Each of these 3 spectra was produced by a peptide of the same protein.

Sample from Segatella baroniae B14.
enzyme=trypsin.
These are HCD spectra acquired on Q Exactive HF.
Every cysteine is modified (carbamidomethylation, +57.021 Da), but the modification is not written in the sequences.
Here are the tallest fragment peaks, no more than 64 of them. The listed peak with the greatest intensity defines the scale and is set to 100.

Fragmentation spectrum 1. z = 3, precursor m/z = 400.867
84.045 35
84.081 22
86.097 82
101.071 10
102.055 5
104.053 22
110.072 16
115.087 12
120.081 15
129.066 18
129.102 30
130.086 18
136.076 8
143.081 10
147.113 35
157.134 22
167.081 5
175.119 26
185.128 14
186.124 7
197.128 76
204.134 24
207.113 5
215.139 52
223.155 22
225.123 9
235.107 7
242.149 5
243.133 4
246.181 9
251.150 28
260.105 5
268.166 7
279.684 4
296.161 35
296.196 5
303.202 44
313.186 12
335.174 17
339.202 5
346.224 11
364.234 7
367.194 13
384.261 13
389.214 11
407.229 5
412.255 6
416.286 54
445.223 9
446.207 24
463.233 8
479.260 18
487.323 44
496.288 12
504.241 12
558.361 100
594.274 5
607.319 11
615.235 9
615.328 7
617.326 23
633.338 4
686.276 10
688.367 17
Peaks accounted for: 147.113 is y1, 204.134 is y2, 335.174 is y3, 463.233 is y4, 594.274 is y5, 251.150 is b2, 364.234 is b3, 479.260 is b4, 607.319 is b5, 129.102 is y1-H2O, 130.086 is y1-NH3, 186.124 is y2-H2O, 445.223 is y4-H2O, 446.207 is y4-NH3, 346.224 is b3-H2O, 223.155 is a2, 84.045 is immonium Q-NH3, 84.081 is immonium K-NH3, 86.097 is immonium L/I, 101.071 is immonium Q, 104.053 is immonium M, 110.072 is immonium H
Peptide candidates: {"HILDQMQMGK": 0.99}
Likely interfering peptide: EIAALGVK/2 at m/z 400.75, with 243.133 is b2, 246.181 is y2, 303.202 is y3, 416.286 is y4, 487.323 is y5, 558.361 is y6

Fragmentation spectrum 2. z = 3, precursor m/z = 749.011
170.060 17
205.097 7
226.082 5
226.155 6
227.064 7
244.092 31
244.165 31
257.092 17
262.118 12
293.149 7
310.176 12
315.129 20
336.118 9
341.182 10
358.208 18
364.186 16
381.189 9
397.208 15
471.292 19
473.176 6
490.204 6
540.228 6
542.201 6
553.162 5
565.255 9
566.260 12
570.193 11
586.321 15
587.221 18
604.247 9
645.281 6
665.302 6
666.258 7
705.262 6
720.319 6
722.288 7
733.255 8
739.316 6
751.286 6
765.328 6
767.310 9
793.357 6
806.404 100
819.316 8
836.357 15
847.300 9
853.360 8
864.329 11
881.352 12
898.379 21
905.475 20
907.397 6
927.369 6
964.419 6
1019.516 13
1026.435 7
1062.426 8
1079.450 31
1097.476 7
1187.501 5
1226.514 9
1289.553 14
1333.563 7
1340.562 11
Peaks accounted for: 244.165 is y2, 358.208 is y3, 471.292 is y4, 586.321 is y5, 806.404 is y7, 905.475 is y8, 1019.516 is y9, 244.092 is b2, 315.129 is b3, 665.302 is b6, 793.357 is b7, 907.397 is b8, 964.419 is b9, 1079.450 is b10, 540.228 is b10(2+), 1226.514 is b11, 1340.562 is b12, 720.319 is b13(2+), 226.155 is y2-H2O, 341.182 is y3-NH3, 226.082 is b2-H2O, 227.064 is b2-NH3, 1062.426 is b10-NH3, 262.118 is int(FN), 336.118 is int(GYD)
Peptide candidates: {"DQAVNHQNGDFNVGYDINPK": 0.99}

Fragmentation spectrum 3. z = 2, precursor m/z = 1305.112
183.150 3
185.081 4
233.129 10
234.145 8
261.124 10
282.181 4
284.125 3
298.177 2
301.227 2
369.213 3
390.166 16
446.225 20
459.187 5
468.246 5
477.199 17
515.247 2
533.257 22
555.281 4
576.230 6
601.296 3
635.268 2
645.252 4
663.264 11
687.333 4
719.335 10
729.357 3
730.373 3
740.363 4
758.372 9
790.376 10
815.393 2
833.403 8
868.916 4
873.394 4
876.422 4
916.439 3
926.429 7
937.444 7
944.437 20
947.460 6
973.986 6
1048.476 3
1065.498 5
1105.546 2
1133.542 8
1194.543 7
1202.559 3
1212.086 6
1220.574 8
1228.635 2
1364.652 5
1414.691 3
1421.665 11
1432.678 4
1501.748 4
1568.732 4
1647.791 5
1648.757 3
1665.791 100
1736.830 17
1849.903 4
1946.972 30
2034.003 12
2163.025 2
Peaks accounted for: 234.145 is y2, 446.225 is y4, 533.257 is y5, 719.335 is y6, 790.376 is y7, 937.444 is y8, 1065.498 is y9, 1194.543 is y10, 1364.652 is y12, 1421.665 is y13, 1568.732 is y14, 1665.791 is y15, 833.403 is y15(2+), 1736.830 is y16, 868.916 is y16(2+), 1849.903 is y17, 1946.972 is y18, 973.986 is y18(2+), 2034.003 is y19, 2163.025 is y20, 1212.086 is y22(2+), 284.125 is b3, 576.230 is b5, 663.264 is b6, 873.394 is b8, 944.437 is b9, 515.247 is y5-H2O, 1048.476 is y9-NH3, 1647.791 is y15-H2O, 1648.757 is y15-NH3, 645.252 is b6-H2O, 926.429 is b9-H2O, 635.268 is a6, 916.439 is a9, 233.129 is int(PY-CO), 261.124 is int(PY), 282.181 is int(PLA), 298.177 is int(SPL), 369.213 is int(SPLA), 390.166 is int(EPY), 477.199 is int(PYES), 601.296 is int(PFGGIE), 687.333 is int(PYESPL)
Peptide candidates: {"GEPYESPLAPFGGIEQFAWSPDSK": 0.99}

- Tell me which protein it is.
  Prolyl oligopeptidase family protein (PBR_2222, D8DWZ4).

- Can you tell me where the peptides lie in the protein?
  GEPYESPLAPFGGIEQFAWSPDSK (191-214), DQAVNHQNGDFNVGYDINPK (268-287), HILDQMQMGK (424-433).

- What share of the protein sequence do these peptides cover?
  54 of 695 residues covered (8%).